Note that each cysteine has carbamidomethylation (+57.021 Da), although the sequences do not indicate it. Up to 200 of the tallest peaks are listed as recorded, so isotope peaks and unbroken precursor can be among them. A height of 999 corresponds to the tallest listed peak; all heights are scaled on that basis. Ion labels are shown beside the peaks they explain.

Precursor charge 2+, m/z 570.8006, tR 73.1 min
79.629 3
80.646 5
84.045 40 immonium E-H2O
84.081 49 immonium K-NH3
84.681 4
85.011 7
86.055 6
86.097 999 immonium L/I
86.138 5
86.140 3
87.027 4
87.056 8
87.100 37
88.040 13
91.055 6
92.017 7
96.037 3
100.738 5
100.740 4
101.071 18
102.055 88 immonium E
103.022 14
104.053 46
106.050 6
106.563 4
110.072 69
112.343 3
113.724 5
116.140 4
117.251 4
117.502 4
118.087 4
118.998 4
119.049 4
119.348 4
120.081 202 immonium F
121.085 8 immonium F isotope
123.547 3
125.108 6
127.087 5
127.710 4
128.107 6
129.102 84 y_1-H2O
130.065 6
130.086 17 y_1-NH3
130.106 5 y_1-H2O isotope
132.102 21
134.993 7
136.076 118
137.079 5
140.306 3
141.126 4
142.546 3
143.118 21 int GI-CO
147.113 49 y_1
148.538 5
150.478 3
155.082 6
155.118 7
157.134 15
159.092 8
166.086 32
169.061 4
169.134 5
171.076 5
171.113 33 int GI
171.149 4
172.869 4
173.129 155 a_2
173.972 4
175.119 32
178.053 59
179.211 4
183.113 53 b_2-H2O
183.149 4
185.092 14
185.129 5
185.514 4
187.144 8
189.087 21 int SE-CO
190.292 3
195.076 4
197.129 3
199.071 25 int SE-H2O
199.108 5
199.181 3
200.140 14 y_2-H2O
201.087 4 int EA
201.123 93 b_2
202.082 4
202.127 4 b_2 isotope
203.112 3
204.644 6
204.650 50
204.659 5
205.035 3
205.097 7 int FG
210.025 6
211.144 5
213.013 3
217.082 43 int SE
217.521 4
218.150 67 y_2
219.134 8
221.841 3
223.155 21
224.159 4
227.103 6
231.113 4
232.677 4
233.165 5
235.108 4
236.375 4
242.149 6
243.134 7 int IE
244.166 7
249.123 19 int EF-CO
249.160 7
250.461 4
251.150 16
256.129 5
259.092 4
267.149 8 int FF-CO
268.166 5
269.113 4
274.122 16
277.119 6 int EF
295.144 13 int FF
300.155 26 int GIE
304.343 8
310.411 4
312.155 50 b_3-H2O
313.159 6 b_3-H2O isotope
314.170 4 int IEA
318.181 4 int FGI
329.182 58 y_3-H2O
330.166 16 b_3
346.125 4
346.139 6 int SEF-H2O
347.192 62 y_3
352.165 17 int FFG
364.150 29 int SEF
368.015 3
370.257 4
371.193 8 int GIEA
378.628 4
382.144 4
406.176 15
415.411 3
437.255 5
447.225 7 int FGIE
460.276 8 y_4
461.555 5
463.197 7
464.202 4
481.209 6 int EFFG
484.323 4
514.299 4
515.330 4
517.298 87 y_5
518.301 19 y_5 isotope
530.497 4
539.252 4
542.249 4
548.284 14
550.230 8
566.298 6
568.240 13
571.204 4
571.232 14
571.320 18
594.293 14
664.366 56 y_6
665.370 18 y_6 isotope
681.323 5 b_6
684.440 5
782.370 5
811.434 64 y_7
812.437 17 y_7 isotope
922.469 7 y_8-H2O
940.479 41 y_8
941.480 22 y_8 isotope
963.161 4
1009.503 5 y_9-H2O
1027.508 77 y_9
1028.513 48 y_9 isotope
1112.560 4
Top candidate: ISEFFGIEAK (99%)
Mods: none; Chemical formula: C54H81N11O16; Calculated mass: 1139.5863 Da; Precursor mass error: +0.3 ppm; Explained intensity: 71%

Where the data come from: Digestion enzyme: trypsin. Tandem mass spectra were obtained on Q Exactive.